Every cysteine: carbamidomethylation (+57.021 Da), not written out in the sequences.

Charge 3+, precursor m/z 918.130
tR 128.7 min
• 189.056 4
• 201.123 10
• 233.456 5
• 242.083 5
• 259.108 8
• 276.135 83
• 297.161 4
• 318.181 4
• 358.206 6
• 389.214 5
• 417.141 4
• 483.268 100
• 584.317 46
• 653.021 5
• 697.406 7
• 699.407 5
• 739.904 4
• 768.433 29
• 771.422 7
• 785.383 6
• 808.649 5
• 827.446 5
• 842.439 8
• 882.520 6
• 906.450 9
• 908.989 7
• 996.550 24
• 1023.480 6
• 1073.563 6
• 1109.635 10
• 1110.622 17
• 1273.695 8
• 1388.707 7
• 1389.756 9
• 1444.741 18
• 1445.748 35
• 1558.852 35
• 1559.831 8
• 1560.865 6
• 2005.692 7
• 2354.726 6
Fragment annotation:
y4 483.268
y5 +T 584.317
y6 +I 697.406
y7 +A 768.433
y9 +DI 996.550
y10 +L 1109.635
y13 +GDY 1444.741
Assignment: SM(ox)TLQSQKFQIGDYLDIAITPPNR
Conf.: 0.90
PTMs: oxidation on M2
Monoisotopic mass: 2751.3902 Da
Backbone bonds with an ion: 7 of 23
Organism: Homo sapiens

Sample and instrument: Sample from Homo sapiens. Conditions of this sample: material: cord blood-derived erythroid cells; fraction: SCX fraction 4; method: Q Exactive, label-free. Dissociation method: HCD.